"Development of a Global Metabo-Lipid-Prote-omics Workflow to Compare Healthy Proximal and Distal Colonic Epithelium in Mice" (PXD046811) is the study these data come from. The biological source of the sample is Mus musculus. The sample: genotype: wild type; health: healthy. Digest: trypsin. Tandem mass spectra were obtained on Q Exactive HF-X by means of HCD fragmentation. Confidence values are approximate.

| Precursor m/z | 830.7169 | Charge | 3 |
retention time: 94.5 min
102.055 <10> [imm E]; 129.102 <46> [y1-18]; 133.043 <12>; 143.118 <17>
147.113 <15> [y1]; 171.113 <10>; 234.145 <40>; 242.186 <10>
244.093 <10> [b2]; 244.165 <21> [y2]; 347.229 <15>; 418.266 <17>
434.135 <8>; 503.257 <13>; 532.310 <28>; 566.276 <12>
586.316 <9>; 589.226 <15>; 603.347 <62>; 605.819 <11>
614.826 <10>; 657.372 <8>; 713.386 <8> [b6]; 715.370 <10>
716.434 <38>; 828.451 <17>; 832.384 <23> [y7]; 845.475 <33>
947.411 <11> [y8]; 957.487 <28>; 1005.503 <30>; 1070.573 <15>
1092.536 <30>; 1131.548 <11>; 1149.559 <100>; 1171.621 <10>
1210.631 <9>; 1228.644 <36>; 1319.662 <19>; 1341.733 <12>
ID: DQLKEVWEETDGLDPNDFDPK (probable)
Monoisotopic mass: 2489.1234 Da; Share of listed intensity explained: 17%; Backbone bonds with an ion: 6 of 20; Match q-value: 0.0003; Order taken from the database: D1-Q2, L3-V6, W7-L13, P15-D19
Likely also present: IKEEGTGIELTGIGSC[Carbamidomethyl]EIANALSK/3 at m/z 830.76, with y2 234.145, b2 242.186, y3 347.229, y4 418.266, y5 532.310, y6 603.347, y7 716.434, b8 828.451, y8 845.475, b9 957.487, y9 1005.503, b10 1070.573, y10 1092.536, y11 1149.559, b11 1171.621, b12 1228.644, y13 1319.662, b13 1341.733